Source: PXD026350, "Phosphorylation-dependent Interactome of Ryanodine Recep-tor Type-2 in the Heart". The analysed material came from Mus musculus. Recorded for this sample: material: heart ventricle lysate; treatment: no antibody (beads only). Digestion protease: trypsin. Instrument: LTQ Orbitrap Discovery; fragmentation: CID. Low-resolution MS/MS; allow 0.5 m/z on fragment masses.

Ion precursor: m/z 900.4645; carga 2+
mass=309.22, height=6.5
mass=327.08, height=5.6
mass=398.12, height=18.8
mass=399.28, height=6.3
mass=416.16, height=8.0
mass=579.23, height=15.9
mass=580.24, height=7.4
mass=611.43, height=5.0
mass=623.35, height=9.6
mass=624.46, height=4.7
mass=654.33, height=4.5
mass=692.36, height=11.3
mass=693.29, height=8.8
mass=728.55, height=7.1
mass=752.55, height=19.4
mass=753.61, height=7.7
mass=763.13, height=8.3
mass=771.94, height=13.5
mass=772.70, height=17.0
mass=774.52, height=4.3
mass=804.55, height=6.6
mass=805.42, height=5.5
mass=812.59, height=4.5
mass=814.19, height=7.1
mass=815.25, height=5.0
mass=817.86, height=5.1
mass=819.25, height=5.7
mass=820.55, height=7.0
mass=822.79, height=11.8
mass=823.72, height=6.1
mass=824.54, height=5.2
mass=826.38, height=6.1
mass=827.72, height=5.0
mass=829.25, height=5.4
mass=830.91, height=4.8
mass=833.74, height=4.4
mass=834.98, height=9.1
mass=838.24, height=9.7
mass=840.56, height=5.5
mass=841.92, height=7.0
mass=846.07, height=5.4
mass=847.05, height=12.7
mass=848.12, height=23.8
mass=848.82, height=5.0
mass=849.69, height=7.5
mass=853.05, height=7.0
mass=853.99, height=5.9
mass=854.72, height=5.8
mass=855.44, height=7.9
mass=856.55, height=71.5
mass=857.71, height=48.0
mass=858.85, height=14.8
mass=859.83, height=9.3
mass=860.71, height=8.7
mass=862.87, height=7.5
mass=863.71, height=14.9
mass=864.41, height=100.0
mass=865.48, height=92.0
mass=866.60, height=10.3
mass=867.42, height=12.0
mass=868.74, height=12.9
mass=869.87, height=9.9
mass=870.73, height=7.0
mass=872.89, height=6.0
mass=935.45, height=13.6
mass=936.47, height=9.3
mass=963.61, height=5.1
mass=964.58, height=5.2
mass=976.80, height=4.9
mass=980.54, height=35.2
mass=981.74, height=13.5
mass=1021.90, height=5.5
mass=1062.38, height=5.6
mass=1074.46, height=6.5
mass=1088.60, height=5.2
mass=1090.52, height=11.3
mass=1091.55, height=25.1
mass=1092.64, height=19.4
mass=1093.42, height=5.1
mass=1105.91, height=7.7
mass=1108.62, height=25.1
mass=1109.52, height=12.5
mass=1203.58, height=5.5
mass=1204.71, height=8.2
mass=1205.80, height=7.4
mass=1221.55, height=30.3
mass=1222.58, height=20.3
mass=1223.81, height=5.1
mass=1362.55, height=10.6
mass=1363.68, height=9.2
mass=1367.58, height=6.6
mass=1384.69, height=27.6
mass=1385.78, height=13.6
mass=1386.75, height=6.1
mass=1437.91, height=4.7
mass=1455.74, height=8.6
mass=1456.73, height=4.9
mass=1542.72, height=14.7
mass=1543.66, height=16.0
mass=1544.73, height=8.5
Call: [Carbamidomethyl]-VTSAYLQDIENAYKK (85%)
Elemental formula: C80H126N20O27 | Calculated mass: 1798.9101 Da | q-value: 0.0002 | Source protein: NADH dehydrogenase [ubiquinone] 1 alpha subcomplex subunit 10, mitochondrial (Ndufa10, Q99LC3) | Protein's organism: Mus musculus | Precursor neutral mass: 1798.914 Da | Order taken from the database: V1-T2, I9-E10, N11-A12, Y13-K15
Ion assignments: 327.08: b3-H2O, 398.12: b4-H2O, 399.28: b4-H2O 13C, 416.16: b4, 579.23: b5, 580.24: b5 13C, 611.43: y10^2+, 623.35: y5, 624.46: y5 13C, 692.36: b6, 728.55: y12^2+, 771.94: y13^2+, 820.55: b7, 865.48: y7, 866.60: y7 13C, 935.45: b8, 936.47: b8 13C, 980.54: y8, 1090.52: y9-H2O, 1091.55: y9-NH3, 1092.64: y9-NH3 13C, 1108.62: y9, 1109.52: y9 13C, 1203.58: y10-H2O, 1204.71: y10-NH3, 1205.80: y10-NH3 13C, 1221.55: y10, 1222.58: y10 13C, 1362.55: b12, 1363.68: b12 13C, 1384.69: y11, 1385.78: y11 13C, 1455.74: y12, 1456.73: y12 13C, 1542.72: y13, 1543.66: y13 13C